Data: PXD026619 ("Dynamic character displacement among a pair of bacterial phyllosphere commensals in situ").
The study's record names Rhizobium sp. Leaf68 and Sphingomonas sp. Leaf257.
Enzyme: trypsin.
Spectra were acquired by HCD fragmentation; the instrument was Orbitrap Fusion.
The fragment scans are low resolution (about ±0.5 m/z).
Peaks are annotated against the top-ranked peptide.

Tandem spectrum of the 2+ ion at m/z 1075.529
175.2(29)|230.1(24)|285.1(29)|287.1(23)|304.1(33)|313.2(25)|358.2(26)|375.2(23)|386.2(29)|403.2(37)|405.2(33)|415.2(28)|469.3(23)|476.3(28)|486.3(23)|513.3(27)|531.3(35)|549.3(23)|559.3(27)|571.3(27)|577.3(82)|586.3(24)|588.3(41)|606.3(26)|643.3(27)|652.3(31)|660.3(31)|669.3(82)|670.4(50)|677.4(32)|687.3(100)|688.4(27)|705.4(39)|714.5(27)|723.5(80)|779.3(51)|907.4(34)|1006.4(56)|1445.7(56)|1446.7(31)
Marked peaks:
175.2 y1
405.2 y3
577.3 y5
779.3 y7
907.4 y8
1006.4 y9
1445.7 y13
723.5 y13++
549.3 b5
606.3 b6
705.4 b7
559.3 y5-H2O
714.5 y13-H2O++
403.2 b4-H2O
531.3 b5-H2O
588.3 b6-H2O
687.3 b7-H2O
677.4 a7
1446.7 y13 isotope
What it could be: {"FATTQGVPQTLVQSDGDMVR": "probable"}
Mods: none
Chemical formula: C91H148N26O32S
Monoisotopic mass: 2149.0474 Da
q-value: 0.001
Measured neutral mass: 2149.043 Da